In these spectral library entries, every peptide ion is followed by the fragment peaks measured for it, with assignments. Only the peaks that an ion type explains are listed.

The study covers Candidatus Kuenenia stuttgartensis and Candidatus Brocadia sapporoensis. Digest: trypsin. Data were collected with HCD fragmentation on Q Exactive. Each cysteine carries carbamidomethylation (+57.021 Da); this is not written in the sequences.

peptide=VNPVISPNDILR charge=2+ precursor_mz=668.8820
158.092 7 y1-17
175.119 44 y1
186.123 9 a2
197.092 15 b2-17
214.118 48 b2
288.202 5 y2
294.144 12 b3-17
310.212 14 int. PVI
311.170 21 b3
382.244 7 a4
393.212 6 b4-17
397.243 5 int. PVIS
401.286 15 y3
410.239 10 b4
727.408 44 y6
814.439 65 y7
927.523 100 y8
1026.592 24 y9
1123.644 30 y10
Match probability: 99%